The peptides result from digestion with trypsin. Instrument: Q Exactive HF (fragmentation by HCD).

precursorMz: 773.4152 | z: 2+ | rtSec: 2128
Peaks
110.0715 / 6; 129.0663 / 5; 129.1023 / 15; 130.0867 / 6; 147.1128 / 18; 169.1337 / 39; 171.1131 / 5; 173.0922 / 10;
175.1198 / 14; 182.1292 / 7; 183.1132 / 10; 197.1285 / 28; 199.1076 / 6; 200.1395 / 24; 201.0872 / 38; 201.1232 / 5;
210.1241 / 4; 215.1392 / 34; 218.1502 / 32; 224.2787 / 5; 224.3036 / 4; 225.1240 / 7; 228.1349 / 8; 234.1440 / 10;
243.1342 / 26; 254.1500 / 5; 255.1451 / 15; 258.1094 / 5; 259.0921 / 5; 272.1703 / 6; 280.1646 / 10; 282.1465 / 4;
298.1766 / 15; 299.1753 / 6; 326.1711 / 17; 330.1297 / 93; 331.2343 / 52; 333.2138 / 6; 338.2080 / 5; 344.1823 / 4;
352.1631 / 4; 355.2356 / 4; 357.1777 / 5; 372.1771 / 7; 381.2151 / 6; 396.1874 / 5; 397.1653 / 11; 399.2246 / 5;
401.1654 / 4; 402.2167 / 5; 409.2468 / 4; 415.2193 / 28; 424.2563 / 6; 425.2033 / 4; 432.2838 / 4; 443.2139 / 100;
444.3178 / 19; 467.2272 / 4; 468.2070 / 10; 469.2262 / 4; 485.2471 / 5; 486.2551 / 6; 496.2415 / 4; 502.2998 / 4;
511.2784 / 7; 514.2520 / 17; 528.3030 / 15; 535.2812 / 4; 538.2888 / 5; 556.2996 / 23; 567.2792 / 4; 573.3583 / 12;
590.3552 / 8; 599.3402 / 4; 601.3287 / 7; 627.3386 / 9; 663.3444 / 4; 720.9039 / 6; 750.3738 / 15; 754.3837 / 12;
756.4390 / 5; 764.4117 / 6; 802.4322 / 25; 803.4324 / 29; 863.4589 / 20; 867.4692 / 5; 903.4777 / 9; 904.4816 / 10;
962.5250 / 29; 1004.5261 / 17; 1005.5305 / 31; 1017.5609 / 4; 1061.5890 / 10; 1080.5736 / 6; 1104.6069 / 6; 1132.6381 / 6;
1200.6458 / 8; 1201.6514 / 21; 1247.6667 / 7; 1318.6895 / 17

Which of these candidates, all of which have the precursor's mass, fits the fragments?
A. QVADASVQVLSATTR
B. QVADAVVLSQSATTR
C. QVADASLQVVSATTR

B. Ion types: b and y; matched: 8 for A, 12 for B and 8 for C.

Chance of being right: 99%
Assignments: 175.1198 = y1 | 535.2812 = y5 | 663.3444 = y6 | 750.3738 = y7 | 863.4589 = y8 | 962.5250 = y9 | 1061.5890 = y10 | 1132.6381 = y11 | 1247.6667 = y12 | 1318.6895 = y13 | 228.1349 = b2 | 299.1753 = b3 | 210.1241 = b2-H2O | 282.1465 = b3-NH3 | 396.1874 = b4-H2O | 397.1653 = b4-NH3 | 467.2272 = b5-H2O | 468.2070 = b5-NH3 | 567.2792 = b6-NH3 | 1080.5736 = b11-H2O | 200.1395 = a2 | 764.4117 = precursor-H2O++